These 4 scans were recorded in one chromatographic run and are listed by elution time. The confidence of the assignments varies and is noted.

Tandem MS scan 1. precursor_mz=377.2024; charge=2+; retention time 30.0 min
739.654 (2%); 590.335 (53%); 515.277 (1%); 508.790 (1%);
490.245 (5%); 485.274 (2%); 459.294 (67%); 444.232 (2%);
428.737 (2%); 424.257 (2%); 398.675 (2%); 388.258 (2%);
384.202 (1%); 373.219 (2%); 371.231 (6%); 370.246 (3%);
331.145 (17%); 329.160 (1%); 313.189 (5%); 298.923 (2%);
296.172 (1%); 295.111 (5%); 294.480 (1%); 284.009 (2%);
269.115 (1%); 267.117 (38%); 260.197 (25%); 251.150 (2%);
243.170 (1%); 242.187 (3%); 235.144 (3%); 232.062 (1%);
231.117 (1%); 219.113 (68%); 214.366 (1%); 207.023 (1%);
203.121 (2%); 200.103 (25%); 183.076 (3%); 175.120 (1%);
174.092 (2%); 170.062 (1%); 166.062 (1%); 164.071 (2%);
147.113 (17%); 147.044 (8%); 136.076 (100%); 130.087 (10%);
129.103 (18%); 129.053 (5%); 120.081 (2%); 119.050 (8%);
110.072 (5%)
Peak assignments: 147.113 y1 +K, 260.197 y2 +L, 388.258 y3 +Q, 459.294 y4 +A, 590.335 y5 +M, 295.111 b2 +YM, 129.103 y1-H2O, 130.087 y1-NH3, 242.187 y2-H2O, 243.170 y2-NH3, 370.246 y3-H2O, 371.231 y3-NH3, 267.117 a2, 200.103 int AQ, 313.189 int AQL, 331.145 int MAQ, 136.076 imm. Y
ID: YMAQLK
How sure: 0.99
Modified residues: none | Calculated monoisotopic mass: 752.3891 Da | Precursor mass error: +1.5 ppm

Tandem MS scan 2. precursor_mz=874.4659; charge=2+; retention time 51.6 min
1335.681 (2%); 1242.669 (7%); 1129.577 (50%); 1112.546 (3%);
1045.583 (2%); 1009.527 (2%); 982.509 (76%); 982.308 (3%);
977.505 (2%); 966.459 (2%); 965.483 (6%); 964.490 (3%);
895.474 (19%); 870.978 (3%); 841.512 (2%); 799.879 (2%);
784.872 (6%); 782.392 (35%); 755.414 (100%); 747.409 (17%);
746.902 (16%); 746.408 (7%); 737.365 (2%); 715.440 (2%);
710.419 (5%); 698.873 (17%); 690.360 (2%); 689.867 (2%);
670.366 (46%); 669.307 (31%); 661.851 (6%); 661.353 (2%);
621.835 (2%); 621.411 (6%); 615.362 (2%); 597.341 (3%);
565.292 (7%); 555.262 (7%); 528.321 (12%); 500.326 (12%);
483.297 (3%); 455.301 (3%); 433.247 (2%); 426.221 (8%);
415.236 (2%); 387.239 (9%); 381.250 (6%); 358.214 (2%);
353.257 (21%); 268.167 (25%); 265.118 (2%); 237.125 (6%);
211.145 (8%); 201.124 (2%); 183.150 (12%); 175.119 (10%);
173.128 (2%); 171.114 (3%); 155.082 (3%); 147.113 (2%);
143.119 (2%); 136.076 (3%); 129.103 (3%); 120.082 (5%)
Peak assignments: 147.113 y1 +K, 669.307 y5, 782.392 y6 +L, 895.474 y7 +I, 982.509 y8 +S, 1129.577 y9 +F, 565.292 y9++, 1242.669 y10 +L, 621.835 y10++, 129.103 y1-H2O, 964.490 y8-H2O, 965.483 y8-NH3, 1112.546 y9-NH3, 120.082 imm. F
ID: (ac)-LHNVLFSILQC(cam)HPK
How sure: 0.90
Modified residues: acetylation on the N-terminus and carbamidomethylation on C11 | Calculated monoisotopic mass: 1746.9239 Da | Precursor mass error: -3.8 ppm

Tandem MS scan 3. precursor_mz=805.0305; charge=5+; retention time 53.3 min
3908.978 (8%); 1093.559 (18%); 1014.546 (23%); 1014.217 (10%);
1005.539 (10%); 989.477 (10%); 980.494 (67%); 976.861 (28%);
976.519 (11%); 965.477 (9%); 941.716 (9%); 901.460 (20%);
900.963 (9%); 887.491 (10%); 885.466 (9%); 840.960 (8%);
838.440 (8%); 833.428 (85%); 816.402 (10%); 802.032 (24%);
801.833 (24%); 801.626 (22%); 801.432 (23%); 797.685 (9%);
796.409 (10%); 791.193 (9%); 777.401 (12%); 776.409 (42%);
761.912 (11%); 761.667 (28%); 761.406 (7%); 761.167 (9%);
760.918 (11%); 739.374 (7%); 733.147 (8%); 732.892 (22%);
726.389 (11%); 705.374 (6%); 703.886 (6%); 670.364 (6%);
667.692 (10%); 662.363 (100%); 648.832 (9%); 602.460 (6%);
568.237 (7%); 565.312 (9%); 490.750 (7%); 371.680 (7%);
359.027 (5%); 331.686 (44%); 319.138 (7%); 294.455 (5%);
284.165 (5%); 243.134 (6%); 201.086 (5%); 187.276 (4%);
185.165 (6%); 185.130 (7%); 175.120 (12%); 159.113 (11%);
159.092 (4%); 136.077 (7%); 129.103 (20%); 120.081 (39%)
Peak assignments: 175.120 y1 +R, 565.312 y4 +NYL, 662.363 y5 +P, 331.686 y5++, 776.409 y6 +N, 833.428 y7 +G, 980.494 y8 +F, 490.750 y8++, 703.886 y12++, 568.237 b5, 648.832 b12++, 900.963 b16++, 838.440 b23+++, 976.519 b27+++, 1014.217 b28+++ +I, 816.402 y7-NH3, 965.477 b9-NH3, 159.113 a2, 801.432 precursor-NH3^5, 185.130 int AL, 201.086 int AE, 243.134 int EL, 319.138 int FGN, 120.081 imm. F, 136.077 imm. Y, 801.626 precursor-NH3^5 isotope, 801.833 precursor-NH3^5 2nd isotope, 802.032 precursor-NH3^5 3rd isotope, 901.460 b16++ isotope, 976.861 b27+++ isotope, 1014.546 b28+++ isotope
ID: SVEHDKASKDAKYELVKALANSKTIAEIFGNPNYLR via the M+1 peak
How sure: 0.55
Other candidates: SVEHDKASKDAKYELVKALAN(deam)SKTIAEIFGNPNYLR (0.35)
The extra dalton could be deamidation or an isotope peak.

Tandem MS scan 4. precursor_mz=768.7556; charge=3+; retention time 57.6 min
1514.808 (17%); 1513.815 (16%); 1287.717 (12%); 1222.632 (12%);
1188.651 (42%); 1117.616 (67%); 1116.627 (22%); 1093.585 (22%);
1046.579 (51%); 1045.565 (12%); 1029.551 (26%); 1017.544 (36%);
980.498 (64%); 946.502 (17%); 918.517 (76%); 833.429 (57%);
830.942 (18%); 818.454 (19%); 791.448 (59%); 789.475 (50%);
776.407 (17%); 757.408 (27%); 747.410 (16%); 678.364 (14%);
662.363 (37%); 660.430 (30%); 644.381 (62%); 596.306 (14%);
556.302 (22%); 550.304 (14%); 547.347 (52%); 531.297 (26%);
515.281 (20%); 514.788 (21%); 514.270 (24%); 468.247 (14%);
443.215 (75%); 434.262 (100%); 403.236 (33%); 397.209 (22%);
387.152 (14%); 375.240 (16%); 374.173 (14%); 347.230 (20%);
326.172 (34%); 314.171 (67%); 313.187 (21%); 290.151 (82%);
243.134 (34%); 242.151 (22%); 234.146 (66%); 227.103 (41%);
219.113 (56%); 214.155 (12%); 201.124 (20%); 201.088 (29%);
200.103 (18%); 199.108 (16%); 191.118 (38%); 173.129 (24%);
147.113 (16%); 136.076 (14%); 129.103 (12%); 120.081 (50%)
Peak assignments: 147.113 y1 +K, 234.146 y2 +S, 347.230 y3 +I, 434.262 y4 +S, 547.347 y5 +L, 660.430 y6 +I, 789.475 y7 +E, 918.517 y8 +E, 1046.579 y9 +Q, 1117.616 y10 +A, 1188.651 y11 +A, 1287.717 y12 +V, 1513.815 y14 +PE, 757.408 y14++, 830.942 y15++ +F, 219.113 b2 +AF, 290.151 b3 +A, 403.236 b4 +L, 531.297 b5 +Q, 644.381 b6 +I, 791.448 b7 +F, 1017.544 b9 +PE, 129.103 y1-H2O, 1029.551 y9-NH3, 514.788 y9-H2O++, 515.281 y9-NH3++, 550.304 y10-H2O++, 514.270 b5-NH3, 191.118 a2, 375.240 a4, 173.129 int LS-CO, 199.108 int PE-CO, 200.103 int AQ, 201.124 int LS, 214.155 int LQ-CO, 227.103 int PE, 242.151 int LQ, 243.134 int EI, 313.187 int ALQ, 326.172 int PEV, 374.173 int FPE, 387.152 int QEE, 397.209 int PEVA, 468.247 int PEVAA, 596.306 int PEVAAQ, 120.081 imm. F, 1514.808 y14 isotope
ID: AFALQIFPEVAAQEEILSISK
How sure: 0.99
Modified residues: none | Calculated monoisotopic mass: 2303.2413 Da | Precursor mass error: +1.6 ppm

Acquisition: Sample organism: Homo sapiens. Cleaved with trypsin. The peptide ions were fragmented by HCD.